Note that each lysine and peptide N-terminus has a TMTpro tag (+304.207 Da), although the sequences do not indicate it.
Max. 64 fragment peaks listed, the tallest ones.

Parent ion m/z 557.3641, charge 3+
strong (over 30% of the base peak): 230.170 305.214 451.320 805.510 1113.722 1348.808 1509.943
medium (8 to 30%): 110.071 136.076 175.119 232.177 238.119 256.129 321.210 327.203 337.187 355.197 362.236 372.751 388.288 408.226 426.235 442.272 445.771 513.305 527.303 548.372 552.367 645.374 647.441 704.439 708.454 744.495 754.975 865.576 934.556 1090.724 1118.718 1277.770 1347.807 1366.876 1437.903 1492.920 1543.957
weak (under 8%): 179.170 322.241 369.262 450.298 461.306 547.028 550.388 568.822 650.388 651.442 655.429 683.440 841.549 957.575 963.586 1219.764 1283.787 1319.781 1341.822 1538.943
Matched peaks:
- cleaved tag, 305.214
- int. PGVT, 355.197
- b(1), 362.236
- y(1), 451.320
- y(2), 552.367
- y(3), 651.442
- y(4), 708.454
- y(5), 805.510
- b(3), 865.576
- a(6), 1090.724
- b(6), 1118.718
- b(7), 1219.764
First choice: GAKPGVTK, 0.99
Modified residues: only the fixed ones
Molecular formula: C57[13C]21H135N13[15N]6O19
Theoretical neutral mass: 1669.0708 Da
Mass error: -0.2 ppm
Explained intensity: 29%
Protein match: DNA-directed RNA polymerase II subunit RPB2 (Polr2b, Q8CFI7)
Position in protein: 325-332

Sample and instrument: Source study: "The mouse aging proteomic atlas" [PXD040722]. Biological source: Mus musculus. The sample: strain: C57BL/6J; genotype: wild type; mixed in run: ages 6, 15, 24 and 30 months. Enzyme: trypsin. The peptides were measured on Orbitrap Fusion Lumos.